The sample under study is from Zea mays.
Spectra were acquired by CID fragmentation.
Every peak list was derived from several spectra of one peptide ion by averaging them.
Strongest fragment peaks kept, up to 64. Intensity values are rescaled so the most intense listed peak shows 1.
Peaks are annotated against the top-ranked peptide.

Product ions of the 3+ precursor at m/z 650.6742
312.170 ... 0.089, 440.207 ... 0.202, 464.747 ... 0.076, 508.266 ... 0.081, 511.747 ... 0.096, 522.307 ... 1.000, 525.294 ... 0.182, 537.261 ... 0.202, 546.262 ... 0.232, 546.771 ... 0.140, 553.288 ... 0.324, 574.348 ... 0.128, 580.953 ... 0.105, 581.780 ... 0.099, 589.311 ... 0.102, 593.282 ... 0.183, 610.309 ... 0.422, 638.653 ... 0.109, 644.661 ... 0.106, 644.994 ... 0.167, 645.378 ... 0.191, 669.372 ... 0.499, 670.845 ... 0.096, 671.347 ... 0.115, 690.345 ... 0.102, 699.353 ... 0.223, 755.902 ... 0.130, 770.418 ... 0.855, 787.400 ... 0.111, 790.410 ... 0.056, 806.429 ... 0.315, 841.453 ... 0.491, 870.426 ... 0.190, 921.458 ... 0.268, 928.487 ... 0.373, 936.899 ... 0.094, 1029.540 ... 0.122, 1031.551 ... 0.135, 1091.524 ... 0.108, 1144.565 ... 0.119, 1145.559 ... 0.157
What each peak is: 312.170 [y2 +HR], 522.307 [y4 +PI], 669.372 [y5 +F], 770.418 [y6 +T], 841.453 [y7 +A], 928.487 [y8 +S], 464.747 [y8²⁺], 1029.540 [y9 +T], 1144.565 [y10 +D], 670.845 [y12²⁺ +PV], 699.353 [y13²⁺ +G], 755.902 [y14²⁺ +L], 870.426 [y16²⁺ +DN], 440.207 [b4], 553.288 [b5 +L], 610.309 [b6 +G], 806.429 [b8 +PV], 921.458 [b9 +D], 593.282 [b6-NH3], 690.345 [b7-NH3], 1091.524 [b11-H2O], 525.294 [a5], 644.661 [precursor-H2O³⁺], 644.994 [precursor-NH3³⁺], 671.347 [y12²⁺ iso1], 1145.559 [y10 iso1]
Rank 1: PIDNLGPVDTSATFPIHR, secure, 99%
Chemical formula: C87H136N24O27; Protein's organism: Zea mays